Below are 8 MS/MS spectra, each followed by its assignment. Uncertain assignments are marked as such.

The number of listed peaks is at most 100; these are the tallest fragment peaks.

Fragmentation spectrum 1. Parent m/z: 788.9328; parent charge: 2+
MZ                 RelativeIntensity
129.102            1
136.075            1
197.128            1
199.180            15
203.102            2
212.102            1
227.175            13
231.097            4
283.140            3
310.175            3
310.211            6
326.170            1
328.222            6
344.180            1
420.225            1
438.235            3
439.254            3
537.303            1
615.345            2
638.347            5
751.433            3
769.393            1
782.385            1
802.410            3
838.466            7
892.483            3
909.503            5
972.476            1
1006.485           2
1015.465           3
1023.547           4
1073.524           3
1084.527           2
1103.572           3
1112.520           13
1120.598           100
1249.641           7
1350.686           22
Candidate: no reliable match

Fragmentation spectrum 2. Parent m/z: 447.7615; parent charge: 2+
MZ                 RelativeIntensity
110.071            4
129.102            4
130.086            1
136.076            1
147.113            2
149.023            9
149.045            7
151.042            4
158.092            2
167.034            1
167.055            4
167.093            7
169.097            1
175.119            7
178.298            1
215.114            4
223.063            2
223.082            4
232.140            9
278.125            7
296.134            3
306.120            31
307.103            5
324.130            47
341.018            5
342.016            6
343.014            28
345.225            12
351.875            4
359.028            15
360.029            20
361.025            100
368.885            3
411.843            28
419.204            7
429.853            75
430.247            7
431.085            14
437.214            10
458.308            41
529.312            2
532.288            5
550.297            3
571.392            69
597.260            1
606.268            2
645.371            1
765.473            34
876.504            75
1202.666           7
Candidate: EH(+57.02)ILLGR
Posterior probability: 75%
Fragment matches: 571.392 -> y5 | 324.130 -> b2 | 458.308 -> y4 | 765.473 -> y6 | 306.120 -> b2-H2O | 345.225 -> y3 | 437.214 -> b3 | 232.140 -> y2 | 419.204 -> b3-H2O | 175.119 -> y1 | 532.288 -> b4-H2O | 110.071 -> H immonium | 215.114 -> y2-NH3 | 296.134 -> a2 | 550.297 -> b4 | 158.092 -> y1-NH3 | 645.371 -> b5-H2O

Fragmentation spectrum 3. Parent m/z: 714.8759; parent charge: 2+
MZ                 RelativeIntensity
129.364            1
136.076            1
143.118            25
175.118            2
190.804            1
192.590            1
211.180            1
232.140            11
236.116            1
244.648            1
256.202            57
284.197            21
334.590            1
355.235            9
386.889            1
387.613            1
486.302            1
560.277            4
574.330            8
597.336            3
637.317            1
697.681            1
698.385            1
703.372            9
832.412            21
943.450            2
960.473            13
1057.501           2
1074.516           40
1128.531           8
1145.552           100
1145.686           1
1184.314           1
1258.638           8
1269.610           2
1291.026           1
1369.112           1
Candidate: (+57.02)-LLANQEEGTQIR
Posterior probability: 80%
Fragment matches: 1145.552 -> y10 | 256.202 -> a2 | 1074.516 -> y9 | 143.118 -> a1 | 284.197 -> b2 | 832.412 -> y7 | 960.473 -> y8 | 703.372 -> y6 | 355.235 -> b3 | 1258.638 -> y11 | 1128.531 -> y10-NH3 | 574.330 -> y5 | 597.336 -> b5 | 175.118 -> y1 | 943.450 -> y8-NH3

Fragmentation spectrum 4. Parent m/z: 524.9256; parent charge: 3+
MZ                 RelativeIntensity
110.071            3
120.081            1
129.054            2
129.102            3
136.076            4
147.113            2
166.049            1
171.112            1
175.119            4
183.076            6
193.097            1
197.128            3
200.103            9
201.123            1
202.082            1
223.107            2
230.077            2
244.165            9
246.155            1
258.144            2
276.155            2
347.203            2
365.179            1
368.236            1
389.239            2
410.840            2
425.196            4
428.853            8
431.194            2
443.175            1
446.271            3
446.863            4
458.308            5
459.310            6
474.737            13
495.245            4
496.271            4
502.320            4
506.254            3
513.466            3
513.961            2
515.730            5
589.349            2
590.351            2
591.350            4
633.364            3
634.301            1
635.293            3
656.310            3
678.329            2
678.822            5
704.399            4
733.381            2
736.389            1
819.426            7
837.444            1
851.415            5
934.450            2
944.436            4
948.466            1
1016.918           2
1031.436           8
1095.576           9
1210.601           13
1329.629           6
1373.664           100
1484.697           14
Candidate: AQYDTVLANEVTAR and a sodium ion in place of a proton (+21.982 Da), position not fixed by the fragments
Posterior probability: 90%
Fragment matches: 1373.664 -> y12 | 1484.697 -> y13-NH3 | 1210.601 -> y11 | 200.103 -> b2 | 1095.576 -> y10 | 183.076 -> b2-NH3 | 678.822 -> y12-NH3++ | 175.119 -> y1 | 136.076 -> Y immonium | 446.271 -> y4 | 347.203 -> y3 | 678.329 -> y12-H2O++ | 246.155 -> y2 | 201.123 -> int(TV)

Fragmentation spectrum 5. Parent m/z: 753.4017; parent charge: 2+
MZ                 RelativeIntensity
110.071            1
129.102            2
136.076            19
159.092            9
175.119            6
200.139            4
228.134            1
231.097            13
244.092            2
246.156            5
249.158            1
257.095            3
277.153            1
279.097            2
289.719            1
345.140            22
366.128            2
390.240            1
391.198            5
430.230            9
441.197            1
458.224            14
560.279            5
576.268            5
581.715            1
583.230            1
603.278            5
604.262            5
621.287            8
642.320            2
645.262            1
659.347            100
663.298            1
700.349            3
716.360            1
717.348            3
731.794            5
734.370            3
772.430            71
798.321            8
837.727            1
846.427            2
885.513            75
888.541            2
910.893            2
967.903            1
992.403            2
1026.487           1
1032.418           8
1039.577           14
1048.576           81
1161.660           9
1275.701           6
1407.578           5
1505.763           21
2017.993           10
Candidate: unidentified

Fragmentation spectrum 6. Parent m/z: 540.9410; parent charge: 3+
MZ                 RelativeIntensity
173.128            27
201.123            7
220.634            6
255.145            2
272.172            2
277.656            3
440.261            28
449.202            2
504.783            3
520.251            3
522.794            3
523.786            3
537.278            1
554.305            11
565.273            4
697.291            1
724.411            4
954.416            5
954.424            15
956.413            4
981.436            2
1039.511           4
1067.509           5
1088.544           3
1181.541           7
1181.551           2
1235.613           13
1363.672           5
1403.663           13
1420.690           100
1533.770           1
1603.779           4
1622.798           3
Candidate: SLGQFNLDGINPAPR plus a sodium ion in place of a proton (+21.982 Da), site not determined
Posterior probability: 90%
Fragment matches: 1420.690 -> y13 | 440.261 -> y4 | 173.128 -> a2 | 954.424 -> b9 | 1403.663 -> y13-NH3 | 1235.613 -> y11 | 554.305 -> y5 | 201.123 -> b2 | 220.634 -> y4++ | 1363.672 -> y12 | 1067.509 -> b10 | 1039.511 -> a10 | 724.411 -> y7 | 1088.544 -> y10 | 277.656 -> y5++ | 272.172 -> y2 | 255.145 -> y2-NH3 | 1181.551 -> b11 | 1533.770 -> y14 | 537.278 -> y5-NH3

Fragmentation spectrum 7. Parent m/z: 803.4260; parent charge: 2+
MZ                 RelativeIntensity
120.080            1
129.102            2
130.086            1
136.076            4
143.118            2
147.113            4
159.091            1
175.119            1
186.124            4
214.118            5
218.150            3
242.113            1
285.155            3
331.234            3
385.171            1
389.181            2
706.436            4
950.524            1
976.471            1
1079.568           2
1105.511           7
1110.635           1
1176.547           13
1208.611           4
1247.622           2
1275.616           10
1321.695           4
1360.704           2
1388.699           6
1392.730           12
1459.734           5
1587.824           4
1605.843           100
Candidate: NVALEEQAVEAVLAK with a sodium ion in place of a proton (+21.982 Da); the site is not settled
Posterior probability: 90%
Fragment matches: 1605.843 -> p | 1176.547 -> b11 | 1392.730 -> y13 | 1275.616 -> b12 | 1105.511 -> b10 | 1388.699 -> b13 | 1459.734 -> b14 | 214.118 -> b2 | 186.124 -> a2 | 1208.611 -> y11 | 147.113 -> y1 | 1321.695 -> y12 | 218.150 -> y2 | 331.234 -> y3 | 285.155 -> b3 | 129.102 -> y1-H2O | 1079.568 -> y10 | 1247.622 -> a12 | 1360.704 -> a13 | 976.471 -> b9 | 130.086 -> y1-NH3

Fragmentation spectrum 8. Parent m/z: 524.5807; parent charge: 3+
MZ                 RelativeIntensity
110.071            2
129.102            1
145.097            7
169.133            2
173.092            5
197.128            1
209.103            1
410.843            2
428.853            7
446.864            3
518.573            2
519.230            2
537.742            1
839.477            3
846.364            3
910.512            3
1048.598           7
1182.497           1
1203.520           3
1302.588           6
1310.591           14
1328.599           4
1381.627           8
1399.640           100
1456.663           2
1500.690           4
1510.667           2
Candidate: ATPVELDFSQVEKA, carrying a calcium ion in place of two protons (+37.947 Da) at an undetermined site
Posterior probability: 40%
Fragment matches: 1399.640 -> y12 | 1381.627 -> y12-H2O | 145.097 -> a2 | 1302.588 -> y11 | 173.092 -> b2 | 1500.690 -> y13 | 1203.520 -> y10 | 846.364 -> y7 | 518.573 -> p-H2O+++ | 169.133 -> int(PV-CO) | 537.742 -> y9++ | 197.128 -> int(PV)

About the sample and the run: Digestion protease: trypsin. Which instrument? Orbitrap Fusion Lumos. The peak lists were processed by MaxQuant, which moves fragments of known charge to their 1+ m/z.